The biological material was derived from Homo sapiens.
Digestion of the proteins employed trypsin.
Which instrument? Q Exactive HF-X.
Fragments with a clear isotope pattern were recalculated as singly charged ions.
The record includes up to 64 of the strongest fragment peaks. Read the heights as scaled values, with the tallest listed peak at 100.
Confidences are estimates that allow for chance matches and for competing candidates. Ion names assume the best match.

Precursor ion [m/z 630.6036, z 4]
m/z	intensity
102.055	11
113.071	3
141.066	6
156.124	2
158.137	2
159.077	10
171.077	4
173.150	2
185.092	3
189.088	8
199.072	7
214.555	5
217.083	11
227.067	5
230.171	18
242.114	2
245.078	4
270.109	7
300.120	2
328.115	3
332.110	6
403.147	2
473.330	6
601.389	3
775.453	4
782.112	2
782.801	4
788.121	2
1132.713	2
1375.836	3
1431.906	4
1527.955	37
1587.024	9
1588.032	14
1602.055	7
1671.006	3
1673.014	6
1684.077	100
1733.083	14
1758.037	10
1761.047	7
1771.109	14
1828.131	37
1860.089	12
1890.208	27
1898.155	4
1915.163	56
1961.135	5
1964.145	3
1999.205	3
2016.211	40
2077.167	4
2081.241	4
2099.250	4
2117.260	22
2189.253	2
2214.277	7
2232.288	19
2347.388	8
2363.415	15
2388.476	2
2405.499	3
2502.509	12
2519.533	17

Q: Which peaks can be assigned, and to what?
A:
| m/z | ion |
|---|---|
| 102.055 | Imm-E |
| 141.066 | b2-H2O+ |
| 159.077 | b2+ |
| 171.077 | int(TS-H2O) |
| 185.092 | int(SP) |
| 189.088 | int(TS) |
| 199.072 | int(SE-H2O) |
| 217.083 | int(SE) |
| 227.067 | int(ED-H2O) |
| 230.171 | whole tag |
| 242.114 | int(GSP) |
| 245.078 | int(ED) |
| 270.109 | b3-H2O+ |
| 332.110 | int(SED) |
| 403.147 | b4+ |
| 473.330 | y2+ |
| 601.389 | y4+ |
| 775.453 | y6+ |
| 1132.713 | y7+ |
| 1587.024 | y9+ |
| 1588.032 | y9+ isotope |
| 1684.077 | y10+ |
| 1771.109 | y11+ |
| 1828.131 | y12+ |
| 1915.163 | y13+ |
| 2016.211 | y14+ |
| 2099.250 | y15-H2O+ |
| 2117.260 | y15+ |
| 2214.277 | y16-H2O+ |
| 2232.288 | y16+ |

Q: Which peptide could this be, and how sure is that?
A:
1) ASEDTTSGSPPK[TMT6plex]K[TMT6plex]SSAGPK[TMT6plex] (confidence 99%)

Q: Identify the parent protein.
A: Apoptosis inhibitor 5 (API5, Q9BZZ5), residues 456 to 474.